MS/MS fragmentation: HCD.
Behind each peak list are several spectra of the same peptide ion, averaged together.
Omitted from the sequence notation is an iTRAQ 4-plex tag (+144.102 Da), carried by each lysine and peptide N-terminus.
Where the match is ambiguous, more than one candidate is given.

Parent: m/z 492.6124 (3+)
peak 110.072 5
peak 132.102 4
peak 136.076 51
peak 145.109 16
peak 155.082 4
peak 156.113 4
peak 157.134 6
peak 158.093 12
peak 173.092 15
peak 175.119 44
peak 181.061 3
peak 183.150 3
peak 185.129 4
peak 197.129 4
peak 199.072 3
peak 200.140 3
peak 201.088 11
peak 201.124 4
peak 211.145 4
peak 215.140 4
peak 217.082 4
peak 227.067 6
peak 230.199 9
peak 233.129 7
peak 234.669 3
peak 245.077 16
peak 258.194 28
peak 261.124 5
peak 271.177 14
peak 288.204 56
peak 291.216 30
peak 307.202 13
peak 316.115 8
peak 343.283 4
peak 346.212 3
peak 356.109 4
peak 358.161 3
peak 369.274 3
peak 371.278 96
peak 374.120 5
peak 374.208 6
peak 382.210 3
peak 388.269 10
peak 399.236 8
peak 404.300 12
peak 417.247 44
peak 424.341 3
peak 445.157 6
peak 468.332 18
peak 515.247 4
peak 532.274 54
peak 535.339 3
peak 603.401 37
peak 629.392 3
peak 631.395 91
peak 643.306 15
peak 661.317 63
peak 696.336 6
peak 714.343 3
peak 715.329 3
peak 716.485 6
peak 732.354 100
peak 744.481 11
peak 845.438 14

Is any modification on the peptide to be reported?
No reportable modification.

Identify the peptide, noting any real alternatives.
- LLPYLAEDELR: very strong, 99%

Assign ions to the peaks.
y6 at 732.354 | b2 at 371.278 | b4 at 631.395 | y5 at 661.317 | y2 at 288.204 | y4 at 532.274 | immonium Y at 136.076 | y3 at 417.247 | y1 at 175.119 | a4 at 603.401 | b1 at 258.194 | b3 at 468.332 | internal ED at 245.077 | tag ion at 145.109 | internal AE-CO at 173.092 | y5-H2O at 643.306 | y7 at 845.438 | y2-NH3 at 271.177 | y1-NH3 at 158.093 | internal AE at 201.088 | b5 at 744.481 | a1 at 230.199 | internal AED at 316.115 | y3-H2O at 399.236 | internal PY-CO at 233.129 | internal LPY at 374.208 | internal ED-H2O at 227.067 | internal LA-CO at 157.134 | a5 at 716.485 | internal AEDE at 445.157 | internal EDE at 374.120 | internal PY at 261.124 | y4-NH3 at 515.247 | internal LA at 185.129 | a2 at 343.283 | internal EDE-H2O at 356.109 | internal ED-CO at 217.082 | internal LP at 211.145 | y6-NH3 at 715.329 | y6-H2O at 714.343 | internal DEL at 358.161 | internal LP-CO at 183.150